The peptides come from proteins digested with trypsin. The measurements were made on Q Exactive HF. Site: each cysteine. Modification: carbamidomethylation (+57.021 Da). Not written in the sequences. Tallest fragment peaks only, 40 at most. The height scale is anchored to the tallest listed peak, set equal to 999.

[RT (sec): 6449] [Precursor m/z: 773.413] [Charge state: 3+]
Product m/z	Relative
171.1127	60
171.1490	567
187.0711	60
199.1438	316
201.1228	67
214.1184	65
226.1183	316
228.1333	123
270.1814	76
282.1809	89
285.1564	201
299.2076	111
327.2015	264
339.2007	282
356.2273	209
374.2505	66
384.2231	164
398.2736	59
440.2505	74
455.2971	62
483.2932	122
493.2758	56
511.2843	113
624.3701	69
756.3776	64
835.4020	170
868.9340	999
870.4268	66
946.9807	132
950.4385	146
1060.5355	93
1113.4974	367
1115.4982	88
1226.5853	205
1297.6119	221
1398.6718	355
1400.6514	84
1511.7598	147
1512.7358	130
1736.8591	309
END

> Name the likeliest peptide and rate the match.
{"VVAGVGVPQITAIYDCATEARK": "confident"}

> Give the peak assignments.
171.1127 is internal-VA, 171.1490 is a2, 199.1438 is b2, 214.1184 is internal-GVG, 226.1183 is internal-PQ, 228.1333 is internal-VAG, 270.1814 is b3, 285.1564 is internal-AGVG, 299.2076 is a4, 327.2015 is b4, 339.2007 is internal-PQI, 374.2505 is y3, 440.2505 is internal-PQIT, 455.2971 is a6, 483.2932 is b6, 511.2843 is internal-PQITA, 624.3701 is internal-PQITAI, 756.3776 is y13++, 835.4020 is y7, 868.9340 is y15++, 946.9807 is y17++, 950.4385 is y8, 1060.5355 is y20++, 1113.4974 is y9, 1226.5853 is y10, 1297.6119 is y11, 1398.6718 is y12, 1511.7598 is y13, 1736.8591 is y15

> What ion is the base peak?
m/z 868.9340 = y15++; the last 15 residues (PQITAIYDCATEARK), charge 2+.